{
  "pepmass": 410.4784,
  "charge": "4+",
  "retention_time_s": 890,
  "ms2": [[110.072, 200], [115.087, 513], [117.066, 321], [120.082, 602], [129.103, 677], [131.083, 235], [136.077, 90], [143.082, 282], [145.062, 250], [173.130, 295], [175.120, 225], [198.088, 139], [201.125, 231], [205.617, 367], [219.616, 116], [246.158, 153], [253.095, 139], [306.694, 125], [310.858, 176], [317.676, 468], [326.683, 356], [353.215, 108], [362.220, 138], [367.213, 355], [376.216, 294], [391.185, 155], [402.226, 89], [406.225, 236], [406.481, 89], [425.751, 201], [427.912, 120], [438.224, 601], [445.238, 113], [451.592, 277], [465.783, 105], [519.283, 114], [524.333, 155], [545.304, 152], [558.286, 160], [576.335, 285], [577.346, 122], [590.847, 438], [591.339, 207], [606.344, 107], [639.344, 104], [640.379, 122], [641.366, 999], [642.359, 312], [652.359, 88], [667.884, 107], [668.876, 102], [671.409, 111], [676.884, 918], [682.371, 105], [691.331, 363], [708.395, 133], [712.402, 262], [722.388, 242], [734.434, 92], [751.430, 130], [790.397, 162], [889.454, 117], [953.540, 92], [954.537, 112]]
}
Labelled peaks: 175.120 is y1 +R; 524.333 is y4 +LHV; 671.409 is y5 +F; 953.540 is y8 +PGQ; 590.847 is y10++ +AR; 641.366 is y11++ +T; 427.912 is y11+++; 676.884 is y12++ +A; 451.592 is y12+++; 712.402 is y13++ +A; 145.062 is b2 +GS; 558.286 is b12++; 667.884 is y12-H2O++; 198.088 is b3-H2O; 117.066 is a2; 406.225 is precursor-NH3++++; 110.072 is H immonium; 120.082 is F immonium
Shortlist:
1. GSAAATARPGQFLHVR | 99%
Formula: C71H115N25O20; Intensity explained: 37%; Backbone bonds with an ion: 9 of 15; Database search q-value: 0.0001; Source protein: Dihydroorotate dehydrogenase, electron transfer subunit, iron-sulphur cluster binding domain protein (DEACI_0145, A0A8S0Y4B7); Stretches of unproven order: G1-S2, A7-R8, P9-Q11, L13-V15
Another precursor seems to contribute: RGSHITVVVGDKKED (4+), giving 391.185 is y3; 438.224 is b4; 519.283 is y4; 652.359 is b6; 691.331 is y6; 751.430 is b7; 790.397 is y7

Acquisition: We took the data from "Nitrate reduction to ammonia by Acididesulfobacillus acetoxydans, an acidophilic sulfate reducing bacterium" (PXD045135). Origin (species): Acididesulfobacillus acetoxydans. Recorded for this sample: strain: DSM 29876; material: cells; medium: anoxic basal medium with glycerol and yeast extract; time: mid-exponential phase; treatment: sulfate as electron acceptor (20 mM sulfate). The enzyme used for digestion was trypsin. Instrument and fragmentation method: Orbitrap Exploris 480, HCD.